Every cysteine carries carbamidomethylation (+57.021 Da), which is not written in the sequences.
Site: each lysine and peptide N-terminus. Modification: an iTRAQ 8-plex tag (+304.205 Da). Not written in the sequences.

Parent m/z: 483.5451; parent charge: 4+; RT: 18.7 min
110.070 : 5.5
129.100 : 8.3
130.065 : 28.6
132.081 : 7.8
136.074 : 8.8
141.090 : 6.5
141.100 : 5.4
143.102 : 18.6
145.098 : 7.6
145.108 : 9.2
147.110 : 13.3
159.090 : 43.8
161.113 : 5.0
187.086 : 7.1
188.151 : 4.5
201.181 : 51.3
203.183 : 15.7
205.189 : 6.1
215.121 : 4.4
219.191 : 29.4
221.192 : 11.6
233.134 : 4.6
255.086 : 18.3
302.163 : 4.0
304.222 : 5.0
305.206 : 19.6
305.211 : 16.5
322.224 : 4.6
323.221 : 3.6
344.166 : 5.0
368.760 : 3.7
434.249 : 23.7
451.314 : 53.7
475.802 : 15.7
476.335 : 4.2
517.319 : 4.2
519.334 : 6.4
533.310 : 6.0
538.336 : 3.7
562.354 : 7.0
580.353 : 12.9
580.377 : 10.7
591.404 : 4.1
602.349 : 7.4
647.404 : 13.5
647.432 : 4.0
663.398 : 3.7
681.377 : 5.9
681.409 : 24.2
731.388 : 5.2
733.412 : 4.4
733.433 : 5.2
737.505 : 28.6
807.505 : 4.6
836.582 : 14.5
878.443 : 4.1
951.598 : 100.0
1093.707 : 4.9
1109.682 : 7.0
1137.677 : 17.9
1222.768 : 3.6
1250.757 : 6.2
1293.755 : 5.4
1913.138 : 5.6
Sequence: KVDWLTEK (almost certain, 99%)
PTMs: only the fixed ones | Formula: C68[13C]21H147N20[15N]3O23 | Mass error: -7.4 ppm | Matched intensity: 41% | Backbone bonds with an ion: 7 of 7 | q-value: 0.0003 | Order not shown by the fragments: none
Annotated peaks: 451.31 is y1 | 580.35 is y2 | 681.41 is y3 | 737.51 is b1 | 836.58 is b2 | 951.60 is b3 | 1137.68 is b4 | 1250.76 is b5 | 663.40 is y3-18 | 1109.68 is a4 | 1222.77 is a5 | 159.09 is imm W | 305.21 is intact tag

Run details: The sample is from Arachis hypogaea. Sample details: run type: fraction series; material: shell; extract: high-pH reversed-phase peptide fraction; itraq channels: mixed treatment conditions. Cleaved with trypsin. Run on TripleTOF 5600.